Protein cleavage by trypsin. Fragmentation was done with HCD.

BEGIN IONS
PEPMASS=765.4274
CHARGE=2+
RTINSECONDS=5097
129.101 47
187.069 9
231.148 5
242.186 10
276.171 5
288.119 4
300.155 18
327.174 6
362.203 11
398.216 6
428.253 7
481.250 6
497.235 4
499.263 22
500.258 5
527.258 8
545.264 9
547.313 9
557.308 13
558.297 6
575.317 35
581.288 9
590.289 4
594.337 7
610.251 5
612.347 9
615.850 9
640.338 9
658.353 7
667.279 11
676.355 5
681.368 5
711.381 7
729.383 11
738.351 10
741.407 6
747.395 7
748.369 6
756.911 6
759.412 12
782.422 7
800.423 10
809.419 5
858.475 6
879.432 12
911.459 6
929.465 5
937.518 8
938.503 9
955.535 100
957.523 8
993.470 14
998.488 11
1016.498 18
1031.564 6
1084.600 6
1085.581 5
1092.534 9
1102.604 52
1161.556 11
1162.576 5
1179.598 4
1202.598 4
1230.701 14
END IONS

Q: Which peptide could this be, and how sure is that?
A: {"DAIKFPVFIHSQK": "99%"}

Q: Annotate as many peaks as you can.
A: 955.54 y8, 1102.60 y9, 129.10 y1-H2O, 575.32 b5, 499.26 y4, 300.16 b3, 1230.70 y10, 557.31 b5-H2O, 759.41 y6, 362.20 y3, 242.19 int(IK), 938.50 y8-NH3, 612.35 y5, 615.85 y10(2+), 187.07 b2, 937.52 y8-H2O, 428.25 b4, 594.34 y5-H2O, 741.41 y6-H2O, 398.22 int(FIH), 756.91 precursor-NH3(2+), 858.48 y7, 1084.60 y9-H2O, 558.30 b5-NH3, 481.25 y4-H2O, 681.37 int(PVFIHS), 1085.58 y9-NH3, 276.17 int(KF)

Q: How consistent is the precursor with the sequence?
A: The calculated value is m/z 765.4274, and the resulting error is 0.0 ppm.

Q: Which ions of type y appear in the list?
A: y3, y4, y5, y6, y7, y8, y9 and y10.